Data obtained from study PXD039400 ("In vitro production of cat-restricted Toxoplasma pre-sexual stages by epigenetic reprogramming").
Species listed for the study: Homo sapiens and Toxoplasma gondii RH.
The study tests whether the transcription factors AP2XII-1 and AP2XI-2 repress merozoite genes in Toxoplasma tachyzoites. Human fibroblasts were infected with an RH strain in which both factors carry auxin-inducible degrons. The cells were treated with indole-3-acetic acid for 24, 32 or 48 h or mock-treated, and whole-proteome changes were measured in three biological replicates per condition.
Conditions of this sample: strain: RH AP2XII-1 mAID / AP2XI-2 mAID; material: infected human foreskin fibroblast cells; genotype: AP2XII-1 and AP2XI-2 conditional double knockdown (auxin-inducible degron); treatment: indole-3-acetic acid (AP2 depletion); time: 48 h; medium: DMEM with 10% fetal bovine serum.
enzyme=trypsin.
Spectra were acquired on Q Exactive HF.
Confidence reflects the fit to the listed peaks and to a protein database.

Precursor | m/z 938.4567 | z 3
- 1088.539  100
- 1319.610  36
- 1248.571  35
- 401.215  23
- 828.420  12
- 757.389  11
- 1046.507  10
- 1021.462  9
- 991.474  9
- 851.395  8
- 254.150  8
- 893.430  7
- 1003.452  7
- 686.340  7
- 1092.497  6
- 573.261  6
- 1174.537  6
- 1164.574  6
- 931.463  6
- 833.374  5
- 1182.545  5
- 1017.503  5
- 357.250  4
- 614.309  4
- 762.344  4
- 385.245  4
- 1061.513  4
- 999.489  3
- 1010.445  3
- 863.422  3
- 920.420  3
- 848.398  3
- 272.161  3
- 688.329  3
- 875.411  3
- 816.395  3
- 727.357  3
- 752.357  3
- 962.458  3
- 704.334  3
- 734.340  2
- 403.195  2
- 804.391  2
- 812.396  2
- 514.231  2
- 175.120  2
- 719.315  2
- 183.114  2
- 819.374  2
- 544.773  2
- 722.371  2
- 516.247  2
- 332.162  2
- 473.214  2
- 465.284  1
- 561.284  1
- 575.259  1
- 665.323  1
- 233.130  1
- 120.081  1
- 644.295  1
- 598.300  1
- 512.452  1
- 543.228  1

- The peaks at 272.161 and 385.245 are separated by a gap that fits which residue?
  Between the peaks lies a gap of 113.084, matching leucine or isoleucine (L/I), for which the residue mass is 113.084.

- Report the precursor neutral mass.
  2812.348 Da, the result of (m/z minus 1.00728) times 3.

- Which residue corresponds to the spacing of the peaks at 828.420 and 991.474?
  The peaks are 163.054 apart, matching tyrosine (Y) with residue mass 163.063.

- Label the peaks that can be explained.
  175.12 y1+ +R, 401.22 y3+ +PE, 516.25 y4+ +D, 573.26 y5+ +G, 686.34 y6+ +I, 757.39 y7+ +A, 828.42 y8+ +A, 991.47 y9+ +Y, 1088.54 y10+ +P, 544.77 y10++, 1248.57 y11+ +C[Carbamidomethyl], 1319.61 y12+ +A, 272.16 b3+ +VTA, 385.25 b4+ +I, 183.11 b2-H2O+, 254.15 b3-H2O+, 357.25 a4+, 332.16 internal-PYA, 403.20 internal-PYAA, 120.08 immonium F

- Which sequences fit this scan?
  VTAIPEGFTTFASTAAC[Carbamidomethyl]PYAAIGDPER (high, 99%)

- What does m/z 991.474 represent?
  Identity of m/z 991.474: y9+ - the last 9 residues (YAAIGDPER), charge 1+.

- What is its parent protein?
  GMP synthase [glutamine-hydrolyzing] (BN1205_025130, A0A0F7UX22, Toxoplasma gondii), residues 187 to 213 (other genes whose proteins hold it: 1).

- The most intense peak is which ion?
  m/z 1088.539 represents y10+, namely the last 10 residues (PYAAIGDPER), charge 1+.